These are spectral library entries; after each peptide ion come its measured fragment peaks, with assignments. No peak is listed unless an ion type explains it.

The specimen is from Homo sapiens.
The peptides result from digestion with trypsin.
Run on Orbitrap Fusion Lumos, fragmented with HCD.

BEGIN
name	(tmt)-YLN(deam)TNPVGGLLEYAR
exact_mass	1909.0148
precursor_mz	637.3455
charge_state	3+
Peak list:
	878.4720 = 999 "y(8)"
	836.4336 = 964 "b(5)"
	621.3430 = 354 "b(3)"
	230.1699 = 266 "intact tag"
	169.1331 = 237 "internal-PV-CO"
	722.3931 = 207 "b(4)"
	651.3466 = 154 "y(5)"
	977.5387 = 152 "y(9)"
	136.0752 = 144 "Imm-Y"
	506.3187 = 140 "b(2)"
	821.4505 = 135 "y(7)"
	808.4375 = 133 "a(5)"
	175.1185 = 129 "y(1)"
	409.2198 = 123 "y(3)"
	1075.5913 = 117 "y(10) isotope"
	704.3802 = 114 "b(4)-H2O"
	393.2339 = 110 "b(1)"
	1074.5925 = 101 "y(10)"
	538.2668 = 89 "y(4)"
	818.4251 = 58 "b(5)-H2O"
	228.1341 = 56 "internal-GGL"
	197.1281 = 50 "internal-PV"
	764.4267 = 49 "y(6)"
	392.1923 = 44 "y(3)-NH3"
	216.0976 = 39 "internal-TN"
	861.4534 = 39 "y(8)-NH3"
	243.1338 = 37 "internal-LE"
	311.1724 = 34 "internal-NPV"
	229.1290 = 32 "y(2)-NH3"
END
Reliability: confident, 99%

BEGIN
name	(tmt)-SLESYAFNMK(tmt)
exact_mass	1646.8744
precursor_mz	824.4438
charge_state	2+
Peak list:
	230.1693 = 999 "intact tag"
	880.4600 = 433 "b(6)"
	376.2752 = 390 "y(1)"
	809.4232 = 388 "b(5)"
	559.3267 = 381 "b(3)"
	646.3589 = 307 "b(4)"
	621.3581 = 257 "y(3)"
	317.2026 = 251 "b(1)"
	768.4252 = 238 "y(4)"
	1141.5704 = 235 "b(8)"
	1027.5227 = 228 "b(7)"
	839.4577 = 224 "y(5)"
	1089.5530 = 204 "y(7)"
	815.4385 = 199 "parent-H2O++"
	507.3170 = 156 "y(2)"
	430.2874 = 152 "b(2)"
	781.4255 = 130 "a(5)"
	120.0802 = 125 "Imm-F"
	815.9223 = 125 "parent-NH3++"
	1218.6019 = 122 "y(8)"
	999.5297 = 96 "a(7)"
	531.3307 = 92 "a(3)"
	402.2936 = 89 "a(2)"
	289.2077 = 81 "a(1)"
END
Reliability: confident, 99%

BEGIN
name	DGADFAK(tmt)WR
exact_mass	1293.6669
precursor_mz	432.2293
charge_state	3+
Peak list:
	468.7853 = 999 "y(5)++"
	526.2983 = 734 "y(6)++"
	395.2510 = 485 "y(4)++"
	173.0557 = 372 "b(2)"
	230.1705 = 333 "intact tag"
	145.0608 = 306 "a(2)"
	120.0809 = 275 "Imm-F"
	175.1191 = 269 "y(1)"
	561.8174 = 203 "y(7)++"
	235.1079 = 196 "internal-DF-CO"
	359.7326 = 175 "y(3)++"
	159.0919 = 140 "Imm-W"
	590.3269 = 131 "y(8)++"
	361.2004 = 117 "y(2)"
	429.3035 = 104 "internal-AK(tmt)"
	344.1723 = 86 "y(2)-NH3"
	576.3705 = 79 "internal-FAK(tmt)"
	691.3961 = 74 "internal-DFAK(tmt)"
	701.4284 = 73 "y(3)-NH3"
	244.0928 = 72 "b(3)"
	772.4636 = 71 "y(4)-NH3"
	263.1029 = 60 "internal-DF"
	517.2913 = 56 "y(6)-H2O++"
	158.0925 = 47 "y(1)-NH3"
	460.2718 = 41 "y(5)-NH3++"
	226.0822 = 31 "b(3)-H2O"
	789.4919 = 29 "y(4)"
	334.1392 = 24 "internal-ADF"
END
Reliability: confident, 99%

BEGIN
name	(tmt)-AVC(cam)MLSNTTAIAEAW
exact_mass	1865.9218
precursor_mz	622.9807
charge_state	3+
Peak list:
	691.3461 = 999 "b(4)"
	804.4295 = 695 "b(5)"
	205.0973 = 685 "y(1)"
	560.3070 = 680 "b(3)"
	891.4620 = 378 "b(6)"
	276.1345 = 331 "y(2)"
	159.0918 = 317 "Imm-W"
	230.1701 = 245 "intact tag"
	400.2767 = 223 "b(2)"
	1005.5028 = 211 "b(7)"
	663.3528 = 149 "a(4)"
	873.4511 = 130 "b(6)-H2O"
	1278.6331 = 98 "b(10)"
	272.1246 = 79 "internal-AEA"
	301.2082 = 67 "b(1)"
	987.4902 = 67 "b(7)-H2O"
END
Reliability: confident, 99%

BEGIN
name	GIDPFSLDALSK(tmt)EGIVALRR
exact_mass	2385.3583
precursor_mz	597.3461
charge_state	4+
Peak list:
	701.0828 = 999 "y(17)+++"
	619.7092 = 809 "y(15)+++"
	668.7318 = 639 "y(16)+++"
	143.1175 = 578 "a(2)"
	514.6613 = 392 "y(12)+++"
	929.0584 = 278 "y(15)++"
	590.6984 = 268 "y(14)+++"
	553.0039 = 268 "y(13)+++"
	739.4258 = 262 "y(18)+++"
	217.1332 = 255 "internal-PF-CO"
	771.4874 = 239 "y(12)++"
	829.0007 = 169 "y(13)++"
	120.0804 = 167 "Imm-F"
	1002.5915 = 142 "y(16)++"
	175.1185 = 140 "y(1)"
	392.7617 = 130 "y(7)++"
	679.4268 = 122 "y(10)++"
	885.5447 = 105 "y(14)++"
	171.1123 = 101 "b(2)"
	920.5467 = 100 "y(15)-NH3++"
	245.1280 = 93 "internal-PF"
	286.1396 = 88 "b(3)"
	820.4892 = 88 "y(13)-NH3++"
	332.1604 = 86 "internal-PFS"
	490.9821 = 84 "y(11)+++"
	185.0915 = 81 "internal-DP-CO"
	670.9150 = 78 "y(10)-NH3++"
	762.9758 = 78 "y(12)-NH3++"
	213.0868 = 62 "internal-DP"
	230.1696 = 60 "intact tag"
	526.3151 = 59 "y(17)++++ isotope"
	735.9684 = 54 "y(11)++"
	526.0645 = 48 "y(17)++++"
	877.0289 = 42 "y(14)-NH3++"
	560.2745 = 41 "internal-PFSLD"
	316.1502 = 38 "internal-SLD"
	727.4572 = 38 "y(11)-NH3++"
	360.1552 = 37 "internal-DPF"
	614.4081 = 34 "y(5)"
	592.8483 = 33 "parent-H2O++++"
END
Reliability: confident, 99%